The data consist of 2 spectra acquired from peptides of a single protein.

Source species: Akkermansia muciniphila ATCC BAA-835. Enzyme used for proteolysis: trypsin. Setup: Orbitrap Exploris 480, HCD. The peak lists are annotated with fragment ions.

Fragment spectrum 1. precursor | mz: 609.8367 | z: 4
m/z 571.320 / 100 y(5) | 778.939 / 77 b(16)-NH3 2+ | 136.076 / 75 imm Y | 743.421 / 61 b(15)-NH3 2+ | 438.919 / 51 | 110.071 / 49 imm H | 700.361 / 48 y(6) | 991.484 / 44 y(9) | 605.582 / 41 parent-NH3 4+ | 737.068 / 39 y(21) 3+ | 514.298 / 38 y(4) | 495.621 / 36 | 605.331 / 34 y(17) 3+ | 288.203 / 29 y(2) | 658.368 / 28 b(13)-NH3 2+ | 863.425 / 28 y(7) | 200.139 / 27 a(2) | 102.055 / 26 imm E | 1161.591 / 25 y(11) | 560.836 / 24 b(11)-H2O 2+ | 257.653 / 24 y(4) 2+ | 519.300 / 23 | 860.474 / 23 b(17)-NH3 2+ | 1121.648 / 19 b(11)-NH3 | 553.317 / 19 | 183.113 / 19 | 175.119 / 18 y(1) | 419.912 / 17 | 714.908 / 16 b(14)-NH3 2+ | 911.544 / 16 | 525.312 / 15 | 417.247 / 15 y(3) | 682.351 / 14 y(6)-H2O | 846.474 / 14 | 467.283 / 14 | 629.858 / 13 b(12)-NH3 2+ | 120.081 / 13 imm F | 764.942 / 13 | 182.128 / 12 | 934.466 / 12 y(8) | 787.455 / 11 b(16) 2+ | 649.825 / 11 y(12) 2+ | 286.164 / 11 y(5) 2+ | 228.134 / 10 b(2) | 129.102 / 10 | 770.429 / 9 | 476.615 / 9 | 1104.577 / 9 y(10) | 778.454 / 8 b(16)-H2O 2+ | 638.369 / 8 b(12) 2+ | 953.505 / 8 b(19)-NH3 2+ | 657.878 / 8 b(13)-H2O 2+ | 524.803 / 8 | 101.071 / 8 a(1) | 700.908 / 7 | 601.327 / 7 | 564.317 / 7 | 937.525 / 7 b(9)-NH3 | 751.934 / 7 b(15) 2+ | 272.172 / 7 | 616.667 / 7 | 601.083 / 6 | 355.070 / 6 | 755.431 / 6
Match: QVAARPLAFLAHGLGAYEGPELR - almost certain, 99%

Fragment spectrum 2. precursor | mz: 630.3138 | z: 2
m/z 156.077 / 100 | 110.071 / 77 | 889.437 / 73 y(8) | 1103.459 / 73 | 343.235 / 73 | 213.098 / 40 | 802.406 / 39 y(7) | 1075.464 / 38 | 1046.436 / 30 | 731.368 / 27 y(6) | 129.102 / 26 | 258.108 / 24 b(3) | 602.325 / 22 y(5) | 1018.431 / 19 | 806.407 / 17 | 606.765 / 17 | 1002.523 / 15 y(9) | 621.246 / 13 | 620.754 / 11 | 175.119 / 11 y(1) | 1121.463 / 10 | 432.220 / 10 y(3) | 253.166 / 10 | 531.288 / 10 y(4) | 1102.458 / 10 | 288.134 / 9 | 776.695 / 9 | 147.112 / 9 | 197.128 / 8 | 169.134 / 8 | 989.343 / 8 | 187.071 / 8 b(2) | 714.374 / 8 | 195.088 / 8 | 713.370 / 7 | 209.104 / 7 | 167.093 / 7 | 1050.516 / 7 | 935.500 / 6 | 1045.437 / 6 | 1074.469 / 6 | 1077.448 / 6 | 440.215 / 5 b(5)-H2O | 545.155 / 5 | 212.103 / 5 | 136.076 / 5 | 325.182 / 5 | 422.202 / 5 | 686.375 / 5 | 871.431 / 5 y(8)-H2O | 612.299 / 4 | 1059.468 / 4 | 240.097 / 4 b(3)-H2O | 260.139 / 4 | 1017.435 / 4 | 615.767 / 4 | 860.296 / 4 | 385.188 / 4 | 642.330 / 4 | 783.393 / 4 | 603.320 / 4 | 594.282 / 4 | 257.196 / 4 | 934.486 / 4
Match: EGALSAEAVQER - almost certain, 99%

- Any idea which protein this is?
  DNA ligase (ligA, B2UL69).

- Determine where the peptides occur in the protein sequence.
  QVAARPLAFLAHGLGAYEGPELR (260-282), EGALSAEAVQER (629-640).

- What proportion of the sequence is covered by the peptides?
  The sequence coverage is 35 of 794 residues, equal to 4%.